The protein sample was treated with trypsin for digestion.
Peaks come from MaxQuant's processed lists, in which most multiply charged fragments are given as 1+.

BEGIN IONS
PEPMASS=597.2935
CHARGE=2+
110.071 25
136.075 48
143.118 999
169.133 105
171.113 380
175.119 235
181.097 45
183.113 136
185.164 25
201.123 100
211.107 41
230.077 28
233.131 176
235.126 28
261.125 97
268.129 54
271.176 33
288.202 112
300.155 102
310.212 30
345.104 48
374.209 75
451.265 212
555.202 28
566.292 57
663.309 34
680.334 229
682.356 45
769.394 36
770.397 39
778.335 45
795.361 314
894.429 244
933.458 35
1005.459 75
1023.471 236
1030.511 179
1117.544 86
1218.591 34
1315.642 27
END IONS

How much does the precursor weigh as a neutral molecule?
That works out to 1192.572 Da: (m/z − 1.00728) × 2.

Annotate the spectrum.
175.12 = y1 +R; 288.20 = y2 +I; 451.27 = y3 +Y; 566.29 = y4 +D; 680.33 = y5 +N; 795.36 = y6 +D; 894.43 = y7 +V; 1023.47 = y8 +E; 171.11 = b2 +GI; 300.16 = b3 +E; 271.18 = y2-NH3; 663.31 = y5-NH3; 778.34 = y6-NH3; 1005.46 = y8-H2O; 143.12 = a2; 230.08 = DN internal; 345.10 = DND internal; 136.08 = imm(Y)

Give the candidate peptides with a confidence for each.
GIEVDNDYIR 0.99

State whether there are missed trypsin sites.
None were missed.

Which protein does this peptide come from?
Dynamin-like GTPase OPA1, mitochondrial (LOC118276643, A0A9R0E016, Spodoptera frugiperda), residues 817 to 826; the same sequence is also encoded elsewhere (other genes: 2).

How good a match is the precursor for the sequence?
Calculated m/z 597.2935 implies an error of 0.0 ppm.

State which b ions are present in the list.
b2 and b3.